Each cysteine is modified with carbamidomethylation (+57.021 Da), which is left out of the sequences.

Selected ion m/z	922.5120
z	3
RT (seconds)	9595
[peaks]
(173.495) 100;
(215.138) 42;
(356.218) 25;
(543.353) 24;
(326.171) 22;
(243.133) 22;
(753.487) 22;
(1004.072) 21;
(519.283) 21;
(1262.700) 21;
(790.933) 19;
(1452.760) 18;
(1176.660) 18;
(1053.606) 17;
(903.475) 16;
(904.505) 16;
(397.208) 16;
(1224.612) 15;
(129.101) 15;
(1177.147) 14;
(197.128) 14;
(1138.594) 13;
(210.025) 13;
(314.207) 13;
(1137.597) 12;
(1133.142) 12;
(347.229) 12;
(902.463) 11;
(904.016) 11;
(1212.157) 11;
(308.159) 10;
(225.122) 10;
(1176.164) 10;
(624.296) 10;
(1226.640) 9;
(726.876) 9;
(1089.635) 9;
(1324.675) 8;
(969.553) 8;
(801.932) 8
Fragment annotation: 347.229 is y3 | 543.353 is y5 | 753.487 is y7 | 969.553 is y9 | 1226.640 is y11 | 1452.760 is y13 | 726.876 is y13++ | 790.933 is y14++ | 904.016 is y16++ | 1004.072 is y18++ | 1053.606 is y19++ | 1176.164 is y22++ | 243.133 is b2 | 129.101 is y1-H2O | 225.122 is b2-H2O | 326.171 is b3-H2O | 397.208 is b4-H2O | 215.138 is a2 | 197.128 is int PV | 314.207 is int SIL | 1176.660 is y22++ isotope
Top hit: EITASSAVSILIKPEQETDPLPVISK 90%
Modified residues: none | Chemical formula: C123H209N29O42 | Calculated mass: 2764.5110 Da | Precursor mass error: +1.1 ppm | Matched intensity: 51% | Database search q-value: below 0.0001 | Measured neutral mass: 2764.514 Da

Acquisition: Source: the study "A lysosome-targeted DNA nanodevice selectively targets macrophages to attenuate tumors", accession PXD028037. Sampled organism(s): Mus musculus. The digesting enzyme was trypsin. Instrument and fragmentation method: Orbitrap Fusion Lumos, HCD.